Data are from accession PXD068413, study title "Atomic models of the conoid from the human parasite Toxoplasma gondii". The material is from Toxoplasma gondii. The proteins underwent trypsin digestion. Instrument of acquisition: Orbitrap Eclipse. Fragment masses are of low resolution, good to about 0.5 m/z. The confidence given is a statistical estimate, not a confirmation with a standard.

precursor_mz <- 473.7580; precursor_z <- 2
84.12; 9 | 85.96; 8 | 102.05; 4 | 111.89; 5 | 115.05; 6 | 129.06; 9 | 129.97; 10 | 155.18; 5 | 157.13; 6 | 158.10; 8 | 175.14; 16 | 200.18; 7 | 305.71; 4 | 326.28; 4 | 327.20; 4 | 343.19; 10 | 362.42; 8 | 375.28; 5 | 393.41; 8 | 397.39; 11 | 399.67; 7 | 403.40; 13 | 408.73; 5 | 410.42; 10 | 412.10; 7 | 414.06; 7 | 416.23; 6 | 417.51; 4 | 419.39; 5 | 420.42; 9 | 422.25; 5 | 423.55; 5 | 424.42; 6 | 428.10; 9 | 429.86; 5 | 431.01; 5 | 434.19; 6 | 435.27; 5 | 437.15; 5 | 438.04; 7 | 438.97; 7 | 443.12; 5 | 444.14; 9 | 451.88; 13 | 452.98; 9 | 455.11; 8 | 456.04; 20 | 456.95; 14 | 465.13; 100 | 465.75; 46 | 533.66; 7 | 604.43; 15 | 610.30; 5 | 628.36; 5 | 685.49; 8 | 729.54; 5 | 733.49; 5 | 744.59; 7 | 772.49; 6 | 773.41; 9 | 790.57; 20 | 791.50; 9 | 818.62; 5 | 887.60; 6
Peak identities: {"175.14": "y1 +R", "420.42": "y4 +TGS", "604.43": "y6 +AL", "733.49": "y7 +E", "790.57": "y8 +G", "343.19": "b3 +RGE", "628.36": "b6 +ALT", "685.49": "b7 +G", "157.13": "y1-18", "158.10": "y1-17", "773.41": "y8-17", "326.28": "b3-17", "397.39": "b4-17", "610.30": "b6-18", "129.06": "a1", "465.13": "p-18(2+)", "85.96": "imm(L/I)", "791.50": "y8+i"}
Plausible peptides: {"RGEALTGSR": "almost certain, 99%"}
Modified residues: none | Monoisotopic mass: 945.4992 Da | Precursor error: +2.4 ppm | Cleavages seen: 7 of 8 | Observed mass: 945.501 Da | Residues whose order the peaks leave open: A4-L5